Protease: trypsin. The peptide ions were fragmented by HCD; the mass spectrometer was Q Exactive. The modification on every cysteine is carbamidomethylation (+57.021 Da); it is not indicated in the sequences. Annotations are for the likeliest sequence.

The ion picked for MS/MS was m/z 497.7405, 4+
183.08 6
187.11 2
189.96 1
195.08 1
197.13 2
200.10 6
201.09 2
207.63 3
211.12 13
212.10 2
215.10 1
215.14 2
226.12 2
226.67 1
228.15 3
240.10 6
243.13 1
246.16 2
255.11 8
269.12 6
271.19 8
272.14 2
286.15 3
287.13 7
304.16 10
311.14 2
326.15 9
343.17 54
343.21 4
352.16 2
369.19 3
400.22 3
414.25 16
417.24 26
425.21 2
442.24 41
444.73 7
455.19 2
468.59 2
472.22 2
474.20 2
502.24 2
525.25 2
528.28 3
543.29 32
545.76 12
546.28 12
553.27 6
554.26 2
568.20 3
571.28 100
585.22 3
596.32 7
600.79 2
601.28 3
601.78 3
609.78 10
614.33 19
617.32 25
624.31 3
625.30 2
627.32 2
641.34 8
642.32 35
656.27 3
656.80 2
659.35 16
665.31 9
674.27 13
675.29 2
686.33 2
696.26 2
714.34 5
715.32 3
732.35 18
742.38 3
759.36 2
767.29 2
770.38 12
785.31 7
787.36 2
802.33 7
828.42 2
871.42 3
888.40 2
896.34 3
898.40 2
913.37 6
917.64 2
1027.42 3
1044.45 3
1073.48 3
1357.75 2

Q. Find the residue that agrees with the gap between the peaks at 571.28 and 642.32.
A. The peaks are 71.04 apart, matching alanine (A) with residue mass 71.04.

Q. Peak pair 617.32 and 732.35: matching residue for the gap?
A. Difference 115.03, in line with aspartate (D) (residue mass 115.03).

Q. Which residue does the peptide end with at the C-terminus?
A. R = arginine.

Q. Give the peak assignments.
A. 304.16: y2 +ER, 417.24: y3 +I, 617.32: y5 +AE, 732.35: y6 +D, 444.73: y7++ +R, 502.24: y8++ +D, 545.76: y9++ +S, 609.78: y10++ +Q, 228.15: b2 +AR, 343.17: b3 +D, 442.24: b4 +V, 571.28: b5 +E, 286.15: b5++, 642.32: b6 +A, 770.38: b7 +Q, 287.13: y2-NH3, 400.22: y3-NH3, 528.28: y4-H2O, 714.34: y6-H2O, 715.32: y6-NH3, 871.42: y7-NH3, 1073.48: y9-NH3, 600.79: y10-H2O++, 601.28: y10-NH3++, 665.31: y11-NH3++, 211.12: b2-NH3, 326.15: b3-NH3, 425.21: b4-NH3, 553.27: b5-H2O, 554.26: b5-NH3, 624.31: b6-H2O, 625.30: b6-NH3, 414.25: a4, 543.29: a5, 614.33: a6, 742.38: a7, 183.08: internal-EA-H2O, 187.11: internal-DV-CO, 200.10: internal-AQ, 201.09: internal-EA, 215.10: internal-DV, 215.14: internal-EI-CO, 243.13: internal-EI, 272.14: internal-RD, 601.78: y10-NH3++ 13C

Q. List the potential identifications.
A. ARDVEAQQSDRDAEIER
Assignment confidence: 0.99
Alternative assignments: none in contention